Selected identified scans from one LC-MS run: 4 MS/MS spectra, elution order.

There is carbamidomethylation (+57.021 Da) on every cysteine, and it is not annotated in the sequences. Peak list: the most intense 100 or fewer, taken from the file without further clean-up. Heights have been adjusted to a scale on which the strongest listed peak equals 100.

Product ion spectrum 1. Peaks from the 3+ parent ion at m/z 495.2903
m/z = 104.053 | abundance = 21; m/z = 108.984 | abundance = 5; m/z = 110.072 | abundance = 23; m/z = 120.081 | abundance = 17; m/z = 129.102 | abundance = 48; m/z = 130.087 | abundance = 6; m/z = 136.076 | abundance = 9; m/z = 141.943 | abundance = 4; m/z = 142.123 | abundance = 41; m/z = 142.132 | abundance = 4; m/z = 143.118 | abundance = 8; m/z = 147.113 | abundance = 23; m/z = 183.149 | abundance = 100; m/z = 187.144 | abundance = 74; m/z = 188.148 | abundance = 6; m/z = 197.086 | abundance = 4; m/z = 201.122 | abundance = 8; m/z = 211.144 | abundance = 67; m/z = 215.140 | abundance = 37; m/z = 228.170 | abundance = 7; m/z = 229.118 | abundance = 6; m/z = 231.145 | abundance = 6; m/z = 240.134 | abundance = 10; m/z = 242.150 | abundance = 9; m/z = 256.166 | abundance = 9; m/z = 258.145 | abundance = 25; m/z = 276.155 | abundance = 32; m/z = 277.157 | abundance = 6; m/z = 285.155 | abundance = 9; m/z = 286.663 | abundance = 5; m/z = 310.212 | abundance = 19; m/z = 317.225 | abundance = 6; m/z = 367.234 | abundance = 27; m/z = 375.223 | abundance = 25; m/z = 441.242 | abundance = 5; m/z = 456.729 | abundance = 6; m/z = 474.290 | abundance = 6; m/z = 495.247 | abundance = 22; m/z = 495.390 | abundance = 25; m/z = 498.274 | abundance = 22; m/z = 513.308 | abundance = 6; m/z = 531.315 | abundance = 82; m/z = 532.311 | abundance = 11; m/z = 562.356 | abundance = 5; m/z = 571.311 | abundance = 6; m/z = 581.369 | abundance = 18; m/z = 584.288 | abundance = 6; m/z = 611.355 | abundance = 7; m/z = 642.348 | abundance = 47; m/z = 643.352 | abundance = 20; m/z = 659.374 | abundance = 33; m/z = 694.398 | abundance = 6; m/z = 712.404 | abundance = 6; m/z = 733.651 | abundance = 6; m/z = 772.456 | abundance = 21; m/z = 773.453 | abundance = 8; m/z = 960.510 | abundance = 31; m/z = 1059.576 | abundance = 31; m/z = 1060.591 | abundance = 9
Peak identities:
y1 +K	147.11
y2 +E	276.16
y3 +V	375.22
y4 +V	474.29
y5 +G	531.32
y6 +Q	659.37
y7 +L	772.46
y9 +GM	960.51
y10 +V	1059.58
b2 +IT	215.14
b6	581.37
b7 +M	712.40
y1-H2O	129.10
y1-NH3	130.09
y2-H2O	258.15
y5-H2O	513.31
y6-NH3	642.35
b7-H2O	694.40
a2	187.14
internal PI-CO	183.15
internal VE-CO	201.12
internal PI	211.14
internal VE	229.12
internal LQ	242.15
internal GVV	256.17
internal QGV	285.16
internal PIV	310.21
internal PIVG	367.23
internal PIVGM	498.27
internal PIVGML	611.36
immonium M	104.05
a2 13C	188.15
y2 13C	277.16
y6-NH3 13C	643.35
y7 13C	773.45
Hits:
- ITPIVGMLQGVVEK - 99%
Modified residues: none
Precursor mass error: +0.7 ppm
Bond coverage: 11 of 13

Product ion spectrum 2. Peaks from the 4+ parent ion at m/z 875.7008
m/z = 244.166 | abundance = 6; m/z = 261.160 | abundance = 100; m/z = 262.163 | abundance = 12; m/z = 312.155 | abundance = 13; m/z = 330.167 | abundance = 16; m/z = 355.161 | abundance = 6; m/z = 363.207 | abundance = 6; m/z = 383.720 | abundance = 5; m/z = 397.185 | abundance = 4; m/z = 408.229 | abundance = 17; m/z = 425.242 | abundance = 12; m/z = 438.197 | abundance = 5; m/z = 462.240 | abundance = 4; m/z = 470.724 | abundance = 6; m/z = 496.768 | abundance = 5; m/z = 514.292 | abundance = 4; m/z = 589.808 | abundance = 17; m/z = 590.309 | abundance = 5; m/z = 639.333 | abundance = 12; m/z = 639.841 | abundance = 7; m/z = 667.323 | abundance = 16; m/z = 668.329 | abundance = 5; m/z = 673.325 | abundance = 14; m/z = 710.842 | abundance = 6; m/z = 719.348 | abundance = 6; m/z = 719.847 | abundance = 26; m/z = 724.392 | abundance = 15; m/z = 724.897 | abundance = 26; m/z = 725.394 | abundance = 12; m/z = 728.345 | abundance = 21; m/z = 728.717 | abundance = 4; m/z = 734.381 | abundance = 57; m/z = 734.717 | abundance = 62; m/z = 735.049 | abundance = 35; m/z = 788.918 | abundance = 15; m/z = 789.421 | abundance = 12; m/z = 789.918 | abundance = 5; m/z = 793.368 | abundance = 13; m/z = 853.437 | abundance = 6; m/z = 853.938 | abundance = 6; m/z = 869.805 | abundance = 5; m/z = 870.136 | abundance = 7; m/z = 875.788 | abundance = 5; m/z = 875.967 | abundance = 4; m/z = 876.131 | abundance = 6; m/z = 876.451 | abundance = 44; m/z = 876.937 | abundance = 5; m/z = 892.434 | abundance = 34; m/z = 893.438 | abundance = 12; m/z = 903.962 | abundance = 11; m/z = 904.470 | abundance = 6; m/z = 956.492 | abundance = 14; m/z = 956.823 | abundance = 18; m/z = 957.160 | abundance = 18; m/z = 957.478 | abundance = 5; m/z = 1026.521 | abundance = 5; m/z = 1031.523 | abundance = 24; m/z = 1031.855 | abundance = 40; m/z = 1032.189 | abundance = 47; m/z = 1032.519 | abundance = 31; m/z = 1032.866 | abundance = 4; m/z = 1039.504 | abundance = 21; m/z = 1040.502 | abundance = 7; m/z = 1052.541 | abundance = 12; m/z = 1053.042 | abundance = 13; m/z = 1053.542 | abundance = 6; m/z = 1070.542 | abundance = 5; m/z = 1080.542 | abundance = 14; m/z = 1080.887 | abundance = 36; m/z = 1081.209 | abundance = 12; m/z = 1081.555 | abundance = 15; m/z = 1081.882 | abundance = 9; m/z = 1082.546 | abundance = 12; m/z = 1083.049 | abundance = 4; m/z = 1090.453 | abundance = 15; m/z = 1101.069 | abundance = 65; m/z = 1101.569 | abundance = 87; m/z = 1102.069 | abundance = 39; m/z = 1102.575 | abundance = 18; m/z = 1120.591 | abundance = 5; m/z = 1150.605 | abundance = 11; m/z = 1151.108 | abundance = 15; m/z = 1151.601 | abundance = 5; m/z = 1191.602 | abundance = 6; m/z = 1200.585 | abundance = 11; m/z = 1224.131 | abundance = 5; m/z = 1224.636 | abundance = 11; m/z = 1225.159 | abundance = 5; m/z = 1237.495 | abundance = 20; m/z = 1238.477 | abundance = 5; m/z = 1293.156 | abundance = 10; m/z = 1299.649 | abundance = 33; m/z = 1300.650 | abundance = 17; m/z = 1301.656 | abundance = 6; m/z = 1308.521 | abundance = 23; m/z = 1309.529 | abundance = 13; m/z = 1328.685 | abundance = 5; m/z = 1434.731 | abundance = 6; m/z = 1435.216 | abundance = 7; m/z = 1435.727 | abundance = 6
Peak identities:
y7²⁺	383.72
y9²⁺ +PE	496.77
y10²⁺ +W	589.81
y11²⁺ +V	639.33
y13²⁺ +GI	724.39
y14²⁺ +E	788.92
y15²⁺ +E	853.44
y16²⁺ +T	903.96
y19²⁺ +PTV	1052.54
y20²⁺ +P	1101.07
y20³⁺	734.38
y21²⁺ +V	1150.61
y22²⁺ +F	1224.13
y26³⁺	956.49
y28³⁺ +PQ	1031.52
y29³⁺ +F	1080.54
b2 +LF	261.16
b3 +F	408.23
b10	1200.59
b11 +V	1299.65
internal PQPD	438.20
internal PDAHFV	667.32
b2 13C	262.16
y10²⁺ 13C	590.31
internal PDAHFV 13C	668.33
y13²⁺ 13C	724.90
y13²⁺ 13C2	725.39
y20³⁺ 13C	734.72
y20³⁺ 13C2	735.05
y14²⁺ 13C	789.42
y14²⁺ 13C2	789.92
y15²⁺ 13C	853.94
y16²⁺ 13C	904.47
y26³⁺ 13C	956.82
y26³⁺ 13C2	957.16
y28³⁺ 13C	1031.86
y28³⁺ 13C2	1032.19
y28³⁺ 13C3	1032.52
y19²⁺ 13C	1053.04
y19²⁺ 13C2	1053.54
y20²⁺ 13C	1101.57
y20²⁺ 13C2	1102.07
y20²⁺ 13C3	1102.58
y21²⁺ 13C	1151.11
y21²⁺ 13C2	1151.60
y22²⁺ 13C	1224.64
b11 13C	1300.65
b11 13C2	1301.66
Hits:
- LFFPQPDAHFVPPTVTEEGIVWPEGPRPPSR - 99%
Modified residues: none
Precursor mass error: +0.5 ppm
Bond coverage: 15 of 30
Probable second peptide in the scan: DITLAM[+15.9949]DCAASEFYK (2+, m/z 875.89): b3 330.17, y9 1090.45, y10 1237.50, y11 1308.52

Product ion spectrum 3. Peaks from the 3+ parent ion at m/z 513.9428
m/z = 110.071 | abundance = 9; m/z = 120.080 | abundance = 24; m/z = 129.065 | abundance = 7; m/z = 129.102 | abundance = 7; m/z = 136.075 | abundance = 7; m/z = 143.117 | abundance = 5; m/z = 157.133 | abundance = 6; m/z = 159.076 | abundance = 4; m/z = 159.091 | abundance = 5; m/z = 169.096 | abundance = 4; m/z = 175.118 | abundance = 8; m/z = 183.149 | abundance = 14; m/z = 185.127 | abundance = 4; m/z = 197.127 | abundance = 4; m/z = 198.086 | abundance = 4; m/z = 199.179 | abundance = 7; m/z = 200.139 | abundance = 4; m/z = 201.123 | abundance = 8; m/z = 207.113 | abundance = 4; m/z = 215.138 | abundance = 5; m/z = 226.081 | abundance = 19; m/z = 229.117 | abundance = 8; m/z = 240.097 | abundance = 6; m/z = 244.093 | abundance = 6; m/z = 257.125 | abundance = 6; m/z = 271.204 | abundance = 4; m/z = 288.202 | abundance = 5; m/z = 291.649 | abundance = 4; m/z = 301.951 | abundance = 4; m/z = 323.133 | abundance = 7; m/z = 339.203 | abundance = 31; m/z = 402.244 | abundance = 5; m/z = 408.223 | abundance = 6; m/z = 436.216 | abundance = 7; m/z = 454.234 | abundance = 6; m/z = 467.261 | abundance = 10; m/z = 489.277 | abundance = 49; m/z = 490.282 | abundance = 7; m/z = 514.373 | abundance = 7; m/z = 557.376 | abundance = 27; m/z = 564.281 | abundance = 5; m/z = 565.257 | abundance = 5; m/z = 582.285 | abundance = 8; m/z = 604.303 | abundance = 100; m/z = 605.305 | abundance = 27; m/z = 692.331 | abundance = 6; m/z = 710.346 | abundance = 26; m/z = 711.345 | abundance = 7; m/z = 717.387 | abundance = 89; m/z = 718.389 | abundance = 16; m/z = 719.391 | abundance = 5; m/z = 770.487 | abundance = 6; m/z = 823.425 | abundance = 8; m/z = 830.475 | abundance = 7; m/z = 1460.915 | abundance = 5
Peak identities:
y1 +R	175.12
y2 +L	288.20
y3 +N	402.24
y4 +S	489.28
y5 +D	604.30
y6 +L	717.39
y7 +L	830.48
b2 +EN	244.09
b4 +PL	454.23
b5 +Q	582.29
b6 +Q	710.35
b7 +L	823.43
b2-H2O	226.08
b3-H2O	323.13
b4-H2O	436.22
b5-H2O	564.28
b5-NH3	565.26
b6-H2O	692.33
internal LD-CO	201.12
internal LD	229.12
internal QQ	257.13
internal PLQ	339.20
internal PLQQ	467.26
y4 13C	490.28
y5 13C	605.31
b6 13C	711.35
y6 13C	718.39
y6 13C2	719.39
Hits:
- ENPLQQLLDSNLR - 99%
Modified residues: none
Precursor mass error: +0.8 ppm
Bond coverage: 10 of 12

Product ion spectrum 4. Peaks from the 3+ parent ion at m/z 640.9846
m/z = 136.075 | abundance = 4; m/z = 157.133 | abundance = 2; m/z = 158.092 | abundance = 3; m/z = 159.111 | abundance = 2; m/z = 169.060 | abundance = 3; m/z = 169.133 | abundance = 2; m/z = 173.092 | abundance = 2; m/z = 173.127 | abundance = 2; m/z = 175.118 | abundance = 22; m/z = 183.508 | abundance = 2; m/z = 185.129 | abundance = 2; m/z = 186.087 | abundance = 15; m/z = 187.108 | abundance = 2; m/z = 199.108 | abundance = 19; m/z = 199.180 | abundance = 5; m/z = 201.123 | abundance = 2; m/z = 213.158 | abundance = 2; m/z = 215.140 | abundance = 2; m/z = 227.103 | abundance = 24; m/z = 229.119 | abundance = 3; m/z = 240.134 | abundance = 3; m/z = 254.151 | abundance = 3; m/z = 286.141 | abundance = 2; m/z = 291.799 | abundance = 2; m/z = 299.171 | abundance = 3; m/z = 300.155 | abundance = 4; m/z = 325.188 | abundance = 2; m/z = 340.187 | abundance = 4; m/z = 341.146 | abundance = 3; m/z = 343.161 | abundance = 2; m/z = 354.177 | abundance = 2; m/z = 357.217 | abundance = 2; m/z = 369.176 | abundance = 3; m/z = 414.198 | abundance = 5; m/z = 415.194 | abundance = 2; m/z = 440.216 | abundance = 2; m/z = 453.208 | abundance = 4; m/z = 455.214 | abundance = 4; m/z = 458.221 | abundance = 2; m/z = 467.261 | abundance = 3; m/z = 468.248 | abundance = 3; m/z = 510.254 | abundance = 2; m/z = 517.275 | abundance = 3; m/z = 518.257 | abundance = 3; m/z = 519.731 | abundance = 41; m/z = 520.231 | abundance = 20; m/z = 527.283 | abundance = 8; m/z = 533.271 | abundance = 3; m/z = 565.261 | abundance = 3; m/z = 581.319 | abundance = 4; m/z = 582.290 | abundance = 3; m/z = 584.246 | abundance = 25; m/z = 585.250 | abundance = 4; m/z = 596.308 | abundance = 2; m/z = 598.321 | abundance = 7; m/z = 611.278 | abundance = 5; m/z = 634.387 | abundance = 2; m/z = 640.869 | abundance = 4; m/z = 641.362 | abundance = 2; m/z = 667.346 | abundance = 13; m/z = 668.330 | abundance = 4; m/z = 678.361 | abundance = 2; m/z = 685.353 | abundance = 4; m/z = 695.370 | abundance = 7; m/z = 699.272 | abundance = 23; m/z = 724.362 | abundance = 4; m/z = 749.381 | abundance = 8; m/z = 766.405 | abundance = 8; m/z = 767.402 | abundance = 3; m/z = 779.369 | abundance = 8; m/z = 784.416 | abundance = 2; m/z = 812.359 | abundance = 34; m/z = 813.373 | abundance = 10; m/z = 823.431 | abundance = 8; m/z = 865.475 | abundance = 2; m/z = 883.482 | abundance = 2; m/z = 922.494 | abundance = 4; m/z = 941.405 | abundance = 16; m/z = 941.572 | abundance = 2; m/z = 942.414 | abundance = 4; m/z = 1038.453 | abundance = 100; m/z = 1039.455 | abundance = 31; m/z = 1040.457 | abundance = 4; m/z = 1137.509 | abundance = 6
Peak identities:
y1 +R	175.12
y3 +YD	453.21
y4 +M	584.25
y5 +D	699.27
y6 +L	812.36
y7 +E	941.41
y8 +P	1038.45
y8²⁺	519.73
y9 +V	1137.51
b2 +AN	186.09
b3 +L	299.17
b4 +D	414.20
b5 +L	527.28
b6 +A	598.32
b7 +S	685.35
b8 +V	784.42
b9 +V	883.48
b2-NH3	169.06
b5-NH3	510.25
b7-H2O	667.35
b7-NH3	668.33
b8-H2O	766.41
b9-H2O	865.48
a2	158.09
internal LA-CO	157.13
internal SV-CO	159.11
internal LA	185.13
internal SV	187.11
internal PE-CO	199.11
internal LD-CO	201.12
internal PE	227.10
internal LD	229.12
internal DLA	300.16
internal PEL	340.19
internal NLD	343.16
internal PELD	455.21
immonium Y	136.08
y8²⁺ 13C	520.23
y4 13C	585.25
b8-H2O 13C	767.40
y7 13C	942.41
y8 13C	1039.46
y8 13C2	1040.46
Hits:
- ANLDLASVVPELDMYDR - 99%
Modified residues: none
Precursor mass error: +1.1 ppm
Bond coverage: 14 of 16

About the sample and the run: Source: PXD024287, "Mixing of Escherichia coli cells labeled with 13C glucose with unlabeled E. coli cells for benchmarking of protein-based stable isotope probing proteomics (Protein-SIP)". Species of origin: Escherichia coli. Benchmark for protein-based stable isotope probing (Protein-SIP) algorithms. Escherichia coli was grown to near-complete labeling on M9 glucose in which 1% or 10% of the glucose was single-carbon (13C2) or fully labeled (13C1-6) 13C glucose, in triplicate cultures. Labeled cells were then mixed with unlabeled cells at fixed ratios (50% to 99% unlabeled) to test quantification of partial labeling. Recorded for this sample: strain: K-12; material: cell pellet; medium: M9 minimal medium with glucose. Protease: trypsin. Fragmentation: HCD; instrument: Q Exactive Plus.